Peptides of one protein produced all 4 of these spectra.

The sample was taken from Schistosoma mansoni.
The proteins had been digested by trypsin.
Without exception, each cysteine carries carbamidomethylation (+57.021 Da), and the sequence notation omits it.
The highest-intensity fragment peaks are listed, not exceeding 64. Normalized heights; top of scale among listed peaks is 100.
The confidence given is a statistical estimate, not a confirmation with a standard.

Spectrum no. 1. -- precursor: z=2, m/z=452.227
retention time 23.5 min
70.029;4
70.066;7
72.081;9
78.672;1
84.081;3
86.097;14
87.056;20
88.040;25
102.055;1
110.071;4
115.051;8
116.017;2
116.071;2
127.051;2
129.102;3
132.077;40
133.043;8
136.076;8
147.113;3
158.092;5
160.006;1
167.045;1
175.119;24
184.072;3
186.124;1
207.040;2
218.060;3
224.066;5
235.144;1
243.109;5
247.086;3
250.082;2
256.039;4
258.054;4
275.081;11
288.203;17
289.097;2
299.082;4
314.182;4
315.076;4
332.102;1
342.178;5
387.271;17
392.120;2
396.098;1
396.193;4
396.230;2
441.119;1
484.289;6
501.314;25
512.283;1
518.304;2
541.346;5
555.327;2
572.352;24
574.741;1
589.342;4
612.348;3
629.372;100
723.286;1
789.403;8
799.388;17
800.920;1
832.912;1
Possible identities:
1) NCGANVLR - 0.99
What each peak is: 72.08 (imm V), 86.10 (imm L/I), 87.06 (a1), 133.04 (imm C(cam)), 158.09 (y1-NH3), 175.12 (y1), 218.06 (int(CG)), 243.11 (int(GAN)), 247.09 (a2), 258.05 (b2-NH3), 275.08 (b2), 288.20 (y2), 289.10 (int(CGA)), 315.08 (b3-NH3), 332.10 (b3), 342.18 (int(GANV)), 387.27 (y3), 484.29 (y4-NH3), 501.31 (y4), 555.33 (y5-NH3), 572.35 (y5), 612.35 (y6-NH3), 629.37 (y6), 789.40 (y7)

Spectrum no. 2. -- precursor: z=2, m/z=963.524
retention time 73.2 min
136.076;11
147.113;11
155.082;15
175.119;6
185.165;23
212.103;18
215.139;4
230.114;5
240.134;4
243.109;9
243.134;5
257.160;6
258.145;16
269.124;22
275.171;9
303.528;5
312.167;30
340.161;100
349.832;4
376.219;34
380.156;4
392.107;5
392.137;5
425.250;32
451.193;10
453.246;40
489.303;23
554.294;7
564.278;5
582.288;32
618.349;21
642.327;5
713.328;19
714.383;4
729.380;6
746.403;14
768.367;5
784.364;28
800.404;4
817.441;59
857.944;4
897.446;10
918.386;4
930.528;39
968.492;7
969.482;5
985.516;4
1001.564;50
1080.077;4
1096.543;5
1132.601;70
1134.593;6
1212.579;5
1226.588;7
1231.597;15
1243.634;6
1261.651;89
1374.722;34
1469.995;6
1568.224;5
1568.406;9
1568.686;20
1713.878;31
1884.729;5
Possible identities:
1) LVPGGGAIEMALAQELTQK - 0.99
What each peak is: 147.11 (y1), 155.08 (int(PG)), 185.17 (a2), 212.10 (int(PGG)), 215.14 (int(LT)), 230.11 (int(TQ)), 243.11 (int(GGGA)), 243.13 (int(IE)), 257.16 (y2-H2O), 258.15 (y2-NH3), 269.12 (int(PGGG)), 275.17 (y2), 340.16 (int(PGGGA)), 376.22 (y3), 453.25 (int(PGGGAI)), 489.30 (y4), 618.35 (y5), 714.38 (y13-H2O²⁺), 729.38 (y6-NH3), 746.40 (y6), 817.44 (y7), 930.53 (y8), 1001.56 (y9), 1132.60 (y10), 1243.63 (y11-H2O), 1261.65 (y11), 1374.72 (y12), 1713.88 (y17)

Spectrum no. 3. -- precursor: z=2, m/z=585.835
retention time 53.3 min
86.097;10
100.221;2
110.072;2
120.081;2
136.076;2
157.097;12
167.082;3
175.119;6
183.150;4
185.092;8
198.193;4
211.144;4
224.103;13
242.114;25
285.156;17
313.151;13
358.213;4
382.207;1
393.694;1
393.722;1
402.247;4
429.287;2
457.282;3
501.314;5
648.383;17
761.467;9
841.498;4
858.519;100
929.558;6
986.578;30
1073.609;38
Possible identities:
1) PSGAPLFVLNR - 0.99
What each peak is: 86.10 (imm L/I), 120.08 (imm F), 157.10 (a2), 167.08 (b2-H2O), 175.12 (y1), 183.15 (int(PL-CO)), 185.09 (b2), 211.14 (int(PL)), 224.10 (b3-H2O), 242.11 (b3), 285.16 (a4), 313.15 (b4), 358.21 (int(PLF)), 402.25 (y3), 457.28 (int(PLFV)), 501.31 (y4), 648.38 (y5), 761.47 (y6), 841.50 (y7-NH3), 858.52 (y7), 929.56 (y8), 986.58 (y9), 1073.61 (y10)

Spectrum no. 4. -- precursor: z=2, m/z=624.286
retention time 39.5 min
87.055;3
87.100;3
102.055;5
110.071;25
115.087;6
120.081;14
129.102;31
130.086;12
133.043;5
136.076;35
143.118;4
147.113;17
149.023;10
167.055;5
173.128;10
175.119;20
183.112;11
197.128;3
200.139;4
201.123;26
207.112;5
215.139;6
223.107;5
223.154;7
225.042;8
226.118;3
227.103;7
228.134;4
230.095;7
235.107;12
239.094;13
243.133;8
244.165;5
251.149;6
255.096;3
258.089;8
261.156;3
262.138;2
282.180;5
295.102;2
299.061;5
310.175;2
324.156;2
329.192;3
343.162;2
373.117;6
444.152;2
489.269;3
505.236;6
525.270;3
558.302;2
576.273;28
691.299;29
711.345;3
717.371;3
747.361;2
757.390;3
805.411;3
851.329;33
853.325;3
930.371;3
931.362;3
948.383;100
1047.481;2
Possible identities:
1) LSVPCDASNER - 0.99
What each peak is: 87.06 (imm N), 102.06 (imm E), 133.04 (imm C(cam)), 173.13 (a2), 175.12 (y1), 183.11 (b2-H2O), 197.13 (int(VP)), 201.12 (b2), 230.10 (int(PC-CO)), 258.09 (int(PC)), 282.18 (b3-H2O), 373.12 (int(PCD)), 444.15 (int(PCDA)), 505.24 (y4), 576.27 (y5), 691.30 (y6), 851.33 (y7), 930.37 (y8-H2O), 931.36 (y8-NH3), 948.38 (y8)

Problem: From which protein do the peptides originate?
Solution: T-complex protein 1 subunit gamma (A0A3Q0KEY1).

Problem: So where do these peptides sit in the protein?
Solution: PSGAPLFVLNR (2-12), LSVPCDASNER (141-151), LVPGGGAIEMALAQELTQK (411-429), NCGANVLR (459-466).

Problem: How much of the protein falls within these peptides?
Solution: The protein has 548 residues and they cover 49 of them (9%).